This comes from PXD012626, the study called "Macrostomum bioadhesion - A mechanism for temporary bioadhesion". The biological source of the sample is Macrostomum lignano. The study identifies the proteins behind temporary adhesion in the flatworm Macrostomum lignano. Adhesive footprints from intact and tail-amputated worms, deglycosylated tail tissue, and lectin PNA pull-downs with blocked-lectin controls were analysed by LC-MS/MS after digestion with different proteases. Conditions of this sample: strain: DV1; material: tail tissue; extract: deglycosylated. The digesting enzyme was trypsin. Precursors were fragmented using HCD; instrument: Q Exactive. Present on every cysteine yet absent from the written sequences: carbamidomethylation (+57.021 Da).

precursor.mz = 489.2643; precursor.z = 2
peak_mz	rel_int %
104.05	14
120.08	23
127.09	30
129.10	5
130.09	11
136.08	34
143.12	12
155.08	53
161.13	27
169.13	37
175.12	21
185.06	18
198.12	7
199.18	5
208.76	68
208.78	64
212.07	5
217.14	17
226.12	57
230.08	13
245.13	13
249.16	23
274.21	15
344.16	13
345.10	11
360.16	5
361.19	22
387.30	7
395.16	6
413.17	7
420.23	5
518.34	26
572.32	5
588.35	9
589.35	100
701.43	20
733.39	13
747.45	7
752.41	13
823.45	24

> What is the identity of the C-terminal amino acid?
Arginine, written R.

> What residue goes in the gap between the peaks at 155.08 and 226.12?
A difference of 71.04 is observed; it matches alanine (A), residue mass 71.04.

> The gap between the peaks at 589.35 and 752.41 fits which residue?
Spacing 163.06 -> tyrosine (Y), residue mass 163.06.

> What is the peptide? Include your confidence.
GPAYPFGIR
Assignment confidence: 85%
Alternatives: GPAYPFGLR (prob. 10%)
I/L variants: identical fragment masses.

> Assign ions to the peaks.
589.35 is y(5) | 226.12 is b(3) | 155.08 is b(2) | 136.08 is imm. Y | 127.09 is a(2) | 823.45 is y(7) | 120.08 is imm. F | 175.12 is y(1) | 245.13 is internal-PF | 752.41 is y(6) | 198.12 is a(3) | 572.32 is y(5)-NH3

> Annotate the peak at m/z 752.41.
The peak at m/z 752.41 is assigned to y(6), which represents the last 6 residues (YPFGIR), charge 1+.